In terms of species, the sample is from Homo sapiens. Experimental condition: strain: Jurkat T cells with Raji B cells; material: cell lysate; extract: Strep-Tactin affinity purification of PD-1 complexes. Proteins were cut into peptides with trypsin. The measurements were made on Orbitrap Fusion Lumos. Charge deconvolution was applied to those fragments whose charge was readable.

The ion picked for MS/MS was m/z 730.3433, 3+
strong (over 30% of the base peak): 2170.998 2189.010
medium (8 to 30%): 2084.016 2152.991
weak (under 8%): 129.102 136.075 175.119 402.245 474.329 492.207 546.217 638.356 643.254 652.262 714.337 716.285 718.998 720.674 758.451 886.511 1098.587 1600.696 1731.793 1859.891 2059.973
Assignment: EAEKLESEHPDQAQAILSR and a calcium ion in place of two protons (+37.947 Da), position not fixed by the fragments, probability 0.40; or anything else, probability 0.60
Annotated peaks:
y1	175.119
b9++	546.217
b11-H2O++	643.254
b11++	652.262
b12++	716.285
y7	758.451
y8	886.511
y10	1098.587
y14-H2O	1600.696
y15	1731.793
y16	1859.891
y18	2059.973
prec	2189.010